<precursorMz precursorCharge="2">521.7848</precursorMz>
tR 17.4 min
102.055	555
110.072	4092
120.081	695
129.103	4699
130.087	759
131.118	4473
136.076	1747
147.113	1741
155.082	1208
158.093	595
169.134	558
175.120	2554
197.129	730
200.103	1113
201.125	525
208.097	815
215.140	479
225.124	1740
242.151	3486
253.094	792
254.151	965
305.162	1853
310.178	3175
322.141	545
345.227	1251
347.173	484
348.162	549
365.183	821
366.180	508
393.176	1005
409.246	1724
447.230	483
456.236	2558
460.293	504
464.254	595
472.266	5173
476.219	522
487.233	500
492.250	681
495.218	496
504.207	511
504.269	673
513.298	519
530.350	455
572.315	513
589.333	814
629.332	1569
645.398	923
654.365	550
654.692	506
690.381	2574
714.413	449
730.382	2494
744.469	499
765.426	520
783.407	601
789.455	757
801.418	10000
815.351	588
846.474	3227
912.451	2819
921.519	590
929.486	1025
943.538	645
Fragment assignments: 147.11 = y(1), 310.18 = y(2), 409.25 = y(3), 572.32 = y(4), 629.33 = y(5), 730.38 = y(6), 801.42 = y(7), 929.49 = y(8), 242.15 = b(2), 129.10 = y(1)-18, 130.09 = y(1)-17, 783.41 = y(7)-18, 912.45 = y(8)-17, 456.24 = y(8)-18(2+), 225.12 = b(2)-17, 322.14 = int TGY, 393.18 = int ATGY, 136.08 = immonium Y
Peptide: LQATGYVYK (0.99)
Modified residues: none | Calculated monoisotopic mass: 1041.5495 Da | Mass error: +5.3 ppm | Protein: Lipoprotein (DVU_2781, Q727S4) | Stretches of unproven order: none

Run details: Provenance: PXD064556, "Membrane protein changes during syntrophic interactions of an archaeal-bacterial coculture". Species in the dataset: Nitratidesulfovibrio vulgaris str. Hildenborough and Methanococcus maripaludis S2. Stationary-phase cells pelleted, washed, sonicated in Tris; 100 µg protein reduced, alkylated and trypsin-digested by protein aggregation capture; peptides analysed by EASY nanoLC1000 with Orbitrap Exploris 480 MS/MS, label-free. Conditions of this sample: material: whole cells; medium: CCMA medium, anaerobic, 37 °C; time: stationary phase. Peptides were produced with trypsin as the protease. MS2 spectra: HCD, acquired on Orbitrap Exploris 480.